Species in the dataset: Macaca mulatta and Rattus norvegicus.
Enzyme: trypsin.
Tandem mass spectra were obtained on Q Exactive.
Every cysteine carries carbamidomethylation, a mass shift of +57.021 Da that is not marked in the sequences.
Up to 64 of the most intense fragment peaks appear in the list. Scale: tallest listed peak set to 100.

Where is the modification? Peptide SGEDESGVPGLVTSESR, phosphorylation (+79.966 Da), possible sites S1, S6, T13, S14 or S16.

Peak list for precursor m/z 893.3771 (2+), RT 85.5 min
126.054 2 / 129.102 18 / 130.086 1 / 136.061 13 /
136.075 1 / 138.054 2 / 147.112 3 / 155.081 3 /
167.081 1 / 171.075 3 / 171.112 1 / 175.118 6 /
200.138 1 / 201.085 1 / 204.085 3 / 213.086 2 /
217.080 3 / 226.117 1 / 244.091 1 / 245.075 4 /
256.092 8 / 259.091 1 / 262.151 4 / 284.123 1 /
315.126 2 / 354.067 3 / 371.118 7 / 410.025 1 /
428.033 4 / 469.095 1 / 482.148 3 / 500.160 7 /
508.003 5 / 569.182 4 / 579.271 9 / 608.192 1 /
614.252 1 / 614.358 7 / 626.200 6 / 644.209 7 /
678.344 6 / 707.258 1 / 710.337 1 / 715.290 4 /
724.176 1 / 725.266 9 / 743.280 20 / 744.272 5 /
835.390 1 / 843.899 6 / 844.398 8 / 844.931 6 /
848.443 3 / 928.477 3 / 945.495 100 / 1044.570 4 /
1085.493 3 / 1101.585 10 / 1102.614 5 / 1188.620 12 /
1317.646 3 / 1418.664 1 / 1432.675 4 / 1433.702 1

b3 at 354.067, y12 at 1188.620 and y14 at 1432.675: consistent with S1, not with S6. y9 at 945.495, y11 at 1101.585 and y12 at 1188.620 can be matched with the modification on S1, but not with it on T13. The ion evidence from y9 at 945.495, y11 at 1101.585 and y12 at 1188.620 matches a modified S1 and not a modification on S14. The peptide is S(+79.97)GEDESGVPGLVTSESR; the site is S1.

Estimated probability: 0.99
Explained peaks:
155.081 → int PG
171.112 → int GL
175.118 → y1
217.080 → int ES
245.075 → int ED
256.092 → b3-H3PO4
262.151 → y2
354.067 → b3
371.118 → b4-H3PO4
469.095 → b4
500.160 → b5-H3PO4
579.271 → y5
644.209 → b7-H3PO4
678.344 → y6
724.176 → b7-H2O
743.280 → b8-H3PO4
844.398 → precursor-H3PO4(2+)
848.443 → y8
928.477 → y9-NH3
945.495 → y9
1044.570 → y10
1101.585 → y11
1188.620 → y12
1317.646 → y13
1432.675 → y14